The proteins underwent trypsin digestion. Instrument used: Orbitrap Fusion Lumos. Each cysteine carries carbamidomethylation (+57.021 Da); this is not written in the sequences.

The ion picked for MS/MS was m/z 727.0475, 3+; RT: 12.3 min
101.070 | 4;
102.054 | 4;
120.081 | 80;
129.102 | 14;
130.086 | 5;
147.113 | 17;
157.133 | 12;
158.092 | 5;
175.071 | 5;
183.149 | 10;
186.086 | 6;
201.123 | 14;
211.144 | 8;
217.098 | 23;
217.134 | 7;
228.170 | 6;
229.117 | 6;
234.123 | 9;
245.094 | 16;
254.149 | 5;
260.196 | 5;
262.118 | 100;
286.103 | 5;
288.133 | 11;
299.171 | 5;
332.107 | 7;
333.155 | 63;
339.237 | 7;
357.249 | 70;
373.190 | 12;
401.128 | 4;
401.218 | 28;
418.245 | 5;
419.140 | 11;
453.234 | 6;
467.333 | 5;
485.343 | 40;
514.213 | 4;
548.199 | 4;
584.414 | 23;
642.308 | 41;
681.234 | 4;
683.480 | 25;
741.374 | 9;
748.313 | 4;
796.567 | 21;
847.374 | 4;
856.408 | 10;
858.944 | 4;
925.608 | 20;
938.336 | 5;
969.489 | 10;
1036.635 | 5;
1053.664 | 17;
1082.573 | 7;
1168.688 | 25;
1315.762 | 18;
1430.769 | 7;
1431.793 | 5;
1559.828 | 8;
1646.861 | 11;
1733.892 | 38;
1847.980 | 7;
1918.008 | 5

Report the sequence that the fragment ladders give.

Precursor at m/z 727.0475 and 3+, hence neutral mass 2178.121 Da.

Series: y; read from: C-terminus; start: water plus a proton (19.018):
y1 147.113: +128.095 = K
y2 260.196: +113.083 = L/I
y3 357.249: +97.053 = P
y4 485.343: +128.094 = K
y5 584.414: +99.071 = V
y6 683.480: +99.066 = V
y7 796.567: +113.087 = L/I
y8 925.608: +129.041 = E
y9 1053.664: +128.056 = Q
y10 1168.688: +115.024 = D
y11 1315.762: +147.074 = F
y13 1559.828: +244.066 = possibly D + E (order not shown)
y14 1646.861: +87.033 = S
y15 1733.892: +87.031 = S
y17 1918.008: +184.116 = possibly A + L/I (order not shown)
The gap from the last y ion to the whole peptide (MH+) is 261.12, which corresponds to possibly F + N (order not shown)

For the b series, read from the N-terminus and start from a proton (1.007):
b2 262.118: +261.111 = possibly F + N (order not shown)
b3 333.155: +71.037 = A

The complement of y 1733.892 lies 113.09 from b 333.155: L/I

Putting the steps together: [gap 261.111]ALSS[gap 244.066]FDQELVVKPLK. This is not a full sequence. I and L are not distinguished.

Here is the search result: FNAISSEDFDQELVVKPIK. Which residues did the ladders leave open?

The gap of 261.111 is FN, calculated 261.111.
The gap of 244.066 is ED, calculated 244.070.
The peptide's calculated mass is 2178.121 Da.

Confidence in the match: 0.99
Assigned peaks:
101.07	Q immonium
102.05	E immonium
120.08	F immonium
129.10	y1-H2O
130.09	y1-NH3
147.11	y1
158.09	int NA-CO
175.07	int SS
183.15	int PI-CO
186.09	int NA
201.12	int IS
211.14	int PI
228.17	int VK
234.12	a2
245.09	b2-NH3
260.20	y2
262.12	b2
299.17	int NAI
332.11	int SED
333.16	b3
339.24	y3-H2O
357.25	y3
419.14	int SSED
467.33	y4-H2O
485.34	y4
584.41	y5
683.48	y6
796.57	y7
858.94	y15-NH3++
925.61	y8
1036.64	y9-NH3
1053.66	y9
1168.69	y10
1315.76	y11
1559.83	y13
1646.86	y14
1733.89	y15
1918.01	y17